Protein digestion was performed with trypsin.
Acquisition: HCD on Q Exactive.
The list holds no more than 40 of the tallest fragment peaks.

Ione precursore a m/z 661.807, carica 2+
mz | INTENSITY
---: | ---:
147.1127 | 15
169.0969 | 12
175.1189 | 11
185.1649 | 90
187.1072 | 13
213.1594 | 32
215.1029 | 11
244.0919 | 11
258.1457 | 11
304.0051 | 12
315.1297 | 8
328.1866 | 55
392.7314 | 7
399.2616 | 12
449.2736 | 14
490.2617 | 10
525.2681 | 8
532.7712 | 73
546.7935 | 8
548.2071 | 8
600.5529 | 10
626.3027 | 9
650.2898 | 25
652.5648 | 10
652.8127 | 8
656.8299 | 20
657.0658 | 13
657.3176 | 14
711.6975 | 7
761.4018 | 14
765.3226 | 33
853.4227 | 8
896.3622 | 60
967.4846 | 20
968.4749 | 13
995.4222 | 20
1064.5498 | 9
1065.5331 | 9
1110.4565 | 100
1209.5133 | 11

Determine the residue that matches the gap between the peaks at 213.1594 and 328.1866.
Difference 115.0272, in line with aspartate (D) (residue mass 115.0269).

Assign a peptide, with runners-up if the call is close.
IVDVMDC[+57.0215]SQQK
Estimated confidence: 99%

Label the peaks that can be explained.
147.11 is y1; 490.26 is y4; 650.29 is y5; 765.32 is y6; 896.36 is y7; 995.42 is y8; 1110.46 is y9; 1209.51 is y10; 213.16 is b2; 328.19 is b3; 258.15 is y2-NH3; 185.16 is a2; 652.81 is prec-H2O++; 187.11 is internal-VD-CO; 215.10 is internal-VD

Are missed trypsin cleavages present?
Zero missed sites.